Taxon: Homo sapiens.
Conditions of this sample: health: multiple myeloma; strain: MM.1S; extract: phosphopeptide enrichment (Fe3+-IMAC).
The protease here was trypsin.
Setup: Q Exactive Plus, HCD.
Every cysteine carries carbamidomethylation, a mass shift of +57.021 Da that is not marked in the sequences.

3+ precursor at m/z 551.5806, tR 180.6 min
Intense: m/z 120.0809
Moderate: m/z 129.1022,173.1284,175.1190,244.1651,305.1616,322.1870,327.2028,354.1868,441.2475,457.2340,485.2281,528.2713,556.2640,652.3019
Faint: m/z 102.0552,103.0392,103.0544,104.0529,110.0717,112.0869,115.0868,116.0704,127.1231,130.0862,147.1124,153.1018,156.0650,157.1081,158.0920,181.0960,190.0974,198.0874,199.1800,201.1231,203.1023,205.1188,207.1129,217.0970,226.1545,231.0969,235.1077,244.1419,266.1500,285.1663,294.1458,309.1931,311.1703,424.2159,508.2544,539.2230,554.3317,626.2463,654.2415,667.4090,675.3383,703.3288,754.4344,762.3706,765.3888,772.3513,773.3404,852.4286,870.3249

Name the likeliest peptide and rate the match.
  RQS(ph)MAFSILNT(ph)PK	secure

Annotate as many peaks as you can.
imm(M)	104.0529
imm(R-NH3)	112.0869
imm(F)	120.0809
y1-H2O	129.1022
y1-NH3	130.0862
y1	147.1124
internal SI-CO	173.1284
internal SI	201.1231
internal FS-CO	207.1129
internal FS-H2O	217.0970
y2-H2O	226.1545
internal FS	235.1077
y2	244.1651
b2	285.1663
y3-H3PO4	327.2028
b3-H3PO4	354.1868
y4-H3PO4	441.2475
b4-H3PO4	485.2281
y4	539.2230
y5-H3PO4	554.3317
b5-H3PO4	556.2640
a5	626.2463
y5	652.3019
b5	654.2415
y6-H3PO4	667.4090
b6-H3PO4	703.3288
y6	765.3888
y7	852.4286
b7-H2O	870.3249

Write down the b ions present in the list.
b2 and b5.

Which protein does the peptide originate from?
Nuclear mitotic apparatus protein 1 (NUMA1, Q14980), residues 2045 to 2057.

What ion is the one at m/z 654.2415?
That's b5 at m/z 654.2415, in other words the first 5 residues (RQSMA), charge 1+.